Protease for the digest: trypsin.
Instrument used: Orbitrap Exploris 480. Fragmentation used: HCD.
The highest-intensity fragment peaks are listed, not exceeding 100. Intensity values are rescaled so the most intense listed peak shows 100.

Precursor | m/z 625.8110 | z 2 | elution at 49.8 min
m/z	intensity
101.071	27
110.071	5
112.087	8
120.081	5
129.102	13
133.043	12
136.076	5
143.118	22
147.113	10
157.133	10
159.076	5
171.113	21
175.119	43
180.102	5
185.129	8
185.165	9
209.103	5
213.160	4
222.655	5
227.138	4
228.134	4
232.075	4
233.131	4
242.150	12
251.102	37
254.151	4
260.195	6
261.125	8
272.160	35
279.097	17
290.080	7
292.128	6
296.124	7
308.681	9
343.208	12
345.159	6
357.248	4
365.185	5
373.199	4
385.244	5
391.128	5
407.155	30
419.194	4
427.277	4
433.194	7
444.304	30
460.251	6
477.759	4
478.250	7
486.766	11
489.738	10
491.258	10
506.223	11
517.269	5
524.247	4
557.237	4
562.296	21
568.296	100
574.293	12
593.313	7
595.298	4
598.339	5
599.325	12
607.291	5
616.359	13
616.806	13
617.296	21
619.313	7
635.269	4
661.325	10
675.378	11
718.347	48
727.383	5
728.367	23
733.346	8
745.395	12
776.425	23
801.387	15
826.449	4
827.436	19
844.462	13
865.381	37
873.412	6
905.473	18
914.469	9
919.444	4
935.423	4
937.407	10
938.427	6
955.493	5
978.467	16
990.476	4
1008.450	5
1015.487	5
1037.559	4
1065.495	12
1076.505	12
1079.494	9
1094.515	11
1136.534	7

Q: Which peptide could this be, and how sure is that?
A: DYQVEGDLRR
Confidence in the match: very strong

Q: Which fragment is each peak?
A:
- 101.071: Q immonium
- 112.087: R-NH3 immonium
- 136.076: Y immonium
- 175.119: y1+
- 228.134: internal-QV
- 251.102: a2+
- 279.097: b2+
- 292.128: internal-YQ
- 308.681: y5++
- 373.199: y6++
- 407.155: b3+
- 427.277: y3-NH3+
- 444.304: y3+
- 477.759: y8-H2O++
- 478.250: y8-NH3++
- 486.766: y8++
- 506.223: b4+
- 568.296: y9++
- 598.339: y5-H2O+
- 599.325: y5-NH3+
- 616.359: y5+
- 616.806: p-H2O++
- 617.296: p-NH3++
- 635.269: b5+
- 727.383: y6-H2O+
- 728.367: y6-NH3+
- 745.395: y6+
- 826.449: y7-H2O+
- 827.436: y7-NH3+
- 844.462: y7+
- 955.493: y8-NH3+
- 1076.505: b9+

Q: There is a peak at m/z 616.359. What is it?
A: The peak at m/z 616.359 is the ion y5+, which here means the last 5 residues (GDLRR), charge 1+.